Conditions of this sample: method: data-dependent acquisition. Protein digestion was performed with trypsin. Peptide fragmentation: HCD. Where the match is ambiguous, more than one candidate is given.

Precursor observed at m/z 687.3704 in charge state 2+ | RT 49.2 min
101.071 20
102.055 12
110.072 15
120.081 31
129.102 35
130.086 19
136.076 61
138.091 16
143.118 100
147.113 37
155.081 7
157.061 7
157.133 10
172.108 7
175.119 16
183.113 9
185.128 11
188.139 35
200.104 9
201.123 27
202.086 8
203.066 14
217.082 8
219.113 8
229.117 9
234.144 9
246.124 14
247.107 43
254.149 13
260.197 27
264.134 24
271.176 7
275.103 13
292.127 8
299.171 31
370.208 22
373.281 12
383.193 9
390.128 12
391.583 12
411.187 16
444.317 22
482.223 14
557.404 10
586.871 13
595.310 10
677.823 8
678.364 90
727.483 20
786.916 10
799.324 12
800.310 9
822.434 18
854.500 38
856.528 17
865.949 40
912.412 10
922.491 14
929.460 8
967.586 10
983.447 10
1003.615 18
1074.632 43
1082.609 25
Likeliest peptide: QYDIN(-nh3)EAIALLK - medium, 70%
Fragment assignments:
ion	m/z
a1	101.071
imm. E	102.055
y1-H2O	129.102
y1-NH3	130.086
imm. Y	136.076
y1	147.113
y2	260.197
a2	264.134
b2-NH3	275.103
b2	292.127
y3	373.281
b3-NH3	390.128
int(IN(-nh3)EA)	411.187
y4	444.317
y5	557.404
prec-H2O^2	678.364
b7-H2O	799.324
b7-NH3	800.310
y8	854.500
b8-H2O	912.412
y9	967.586
b9-H2O	983.447
y10	1082.609